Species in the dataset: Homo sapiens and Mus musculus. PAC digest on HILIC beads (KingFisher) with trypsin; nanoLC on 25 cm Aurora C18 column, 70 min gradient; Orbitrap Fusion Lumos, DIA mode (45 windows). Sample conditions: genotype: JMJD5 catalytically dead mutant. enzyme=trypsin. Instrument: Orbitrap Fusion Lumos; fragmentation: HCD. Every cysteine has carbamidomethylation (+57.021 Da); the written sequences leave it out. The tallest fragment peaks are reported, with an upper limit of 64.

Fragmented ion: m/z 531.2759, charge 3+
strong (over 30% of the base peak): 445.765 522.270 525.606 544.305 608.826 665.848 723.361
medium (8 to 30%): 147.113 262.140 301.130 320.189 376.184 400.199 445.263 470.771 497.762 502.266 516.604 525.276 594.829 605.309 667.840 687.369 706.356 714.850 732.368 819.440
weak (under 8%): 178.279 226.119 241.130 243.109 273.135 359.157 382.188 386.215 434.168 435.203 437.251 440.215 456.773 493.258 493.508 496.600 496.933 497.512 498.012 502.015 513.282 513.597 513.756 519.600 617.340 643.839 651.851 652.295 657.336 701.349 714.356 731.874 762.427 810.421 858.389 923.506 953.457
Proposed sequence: TRGAPRTSLFENDK
Confidence: 0.99
Mods: none
Monoisotopic mass: 1590.8114 Da
Error: -3.5 ppm
Cleavages seen: 8 of 13
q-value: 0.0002
Taxon: Homo sapiens
Order taken from the database: T1-R2, G3-A4, P5-R6, T7-L9
Interpreted peaks: {"y1+": 147.113, "y2+": 262.140, "y3+": 376.184, "y5+": 652.295, "y8+": 953.457, "y12++": 667.840, "b4+": 386.215, "b6++": 320.189, "b9++": 470.771, "b10++": 544.305, "b11++": 608.826, "b12++": 665.848, "b13++": 723.361, "y3-NH3+": 359.157, "b2-NH3+": 241.130, "b8-NH3+": 810.421, "b9-NH3+": 923.506, "b12-NH3++": 657.336, "b13-H2O++": 714.356, "b13-NH3++": 714.850, "parent-H2O+++": 525.276, "parent-NH3+++": 525.606, "internal GAP": 226.119}
Probably mixed in: QNLTGLCQK, 2+, precursor 531.28. Ions: b2+ 243.109, y3+ 435.203, y5+ 605.309, y6+ 706.356, y7+ 819.440